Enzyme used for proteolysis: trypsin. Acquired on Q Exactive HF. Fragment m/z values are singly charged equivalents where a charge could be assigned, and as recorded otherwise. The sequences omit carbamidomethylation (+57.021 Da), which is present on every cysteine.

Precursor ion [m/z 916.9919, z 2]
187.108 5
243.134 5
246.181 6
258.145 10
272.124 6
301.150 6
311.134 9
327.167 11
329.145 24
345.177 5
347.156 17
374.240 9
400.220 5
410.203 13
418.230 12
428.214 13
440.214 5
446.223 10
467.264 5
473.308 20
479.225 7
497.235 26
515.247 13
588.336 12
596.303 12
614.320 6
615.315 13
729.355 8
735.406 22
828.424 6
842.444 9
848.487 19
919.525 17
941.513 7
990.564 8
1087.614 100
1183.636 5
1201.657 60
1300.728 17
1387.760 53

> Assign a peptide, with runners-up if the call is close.
STTGVSVNPAALFDVQVK
Confidence in the match: very high, 99%

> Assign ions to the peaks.
ion	m/z
y2 +VK	246.181
y3 +Q	374.240
y4 +V	473.308
y5 +D	588.336
y6 +F	735.406
y7 +L	848.487
y8 +A	919.525
y9 +A	990.564
y10 +P	1087.614
y11 +N	1201.657
y12 +V	1300.728
y13 +S	1387.760
b4	347.156
b5 +V	446.223
b3-H2O	272.124
b4-H2O	329.145
b5-H2O	428.214
b6-H2O	515.247
b7-H2O	614.320
a5	418.230
internal VS	187.108
internal TGV	258.145
internal SVN	301.150
internal TGVS	345.177
internal VSVN	400.220
internal PAALFD	615.315

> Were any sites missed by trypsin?
No.

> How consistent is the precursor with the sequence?
The calculated m/z comes out at 916.9913, for an error of +0.7 ppm.

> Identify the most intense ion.
The peak at m/z 1087.614 belongs to y10, i.e. the last 10 residues (PAALFDVQVK), charge 1+.